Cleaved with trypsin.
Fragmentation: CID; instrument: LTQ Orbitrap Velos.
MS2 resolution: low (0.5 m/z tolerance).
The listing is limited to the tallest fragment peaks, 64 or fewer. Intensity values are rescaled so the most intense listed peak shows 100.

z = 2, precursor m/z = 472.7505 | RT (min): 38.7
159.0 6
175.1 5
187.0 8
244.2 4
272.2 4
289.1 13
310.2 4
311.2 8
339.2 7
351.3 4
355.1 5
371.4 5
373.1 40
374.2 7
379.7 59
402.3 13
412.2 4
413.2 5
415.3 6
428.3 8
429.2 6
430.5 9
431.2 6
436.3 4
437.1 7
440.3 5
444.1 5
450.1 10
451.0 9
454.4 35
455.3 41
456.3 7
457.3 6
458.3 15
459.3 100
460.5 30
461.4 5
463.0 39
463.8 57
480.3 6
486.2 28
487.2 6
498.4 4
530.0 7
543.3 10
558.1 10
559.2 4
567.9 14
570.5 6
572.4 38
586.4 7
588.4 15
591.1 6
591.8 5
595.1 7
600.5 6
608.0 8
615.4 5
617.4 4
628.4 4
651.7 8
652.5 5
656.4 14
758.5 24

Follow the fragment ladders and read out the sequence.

The neutral mass of the precursor (m/z 472.7505, 2+) is 943.486 Da.

The y-ion series, read from the C-terminus, with a start of 19.018 (water plus a proton):
y1 175.1: +156.1 = R
y2 289.1: +114.0 = N
y3 402.3: +113.2 = L/I
y4 459.3: +57.0 = G
y5 572.4: +113.1 = L/I
y6 758.5: +186.1 = W
The last y ion falls 186.0 short of MH+, which corresponds to maybe W, or A + D, or E + G, or S + V; order not shown

For the b series, read from the N-terminus and start from a proton (1.007):
b? 187.0: +186.0 = maybe W, or A + D, or E + G, or S + V; order not shown
b? 373.1: +186.1 = W
b? 486.2: +113.1 = L/I
b? 543.3: +57.1 = G
b? 656.4: +113.1 = L/I
Spacing between the final b ion and MH+ minus water: 270.1 = maybe N + R; order not shown

So far the sequence reads [186.0 Da]WLGLNR, with masses in place of the unread parts. Read L as L or I.

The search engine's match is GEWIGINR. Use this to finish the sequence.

186.0 = GE (calculated 186.064)
Calculated mass 943.488 Da; observed 943.486 Da.

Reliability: 99%
Explained peaks:
- y1, 175.1
- y2, 289.1
- y3, 402.3
- y4, 459.3
- y5, 572.4
- y6, 758.5
- y6^2, 379.7
- b2, 187.0
- b3, 373.1
- b4, 486.2
- b5, 543.3
- b6, 656.4
- y2-NH3, 272.2
- b3-H2O, 355.1
- a4, 458.3
- a6, 628.4
- precursor-H2O^2, 463.8
- b3 M+1, 374.2
- b4 M+1, 487.2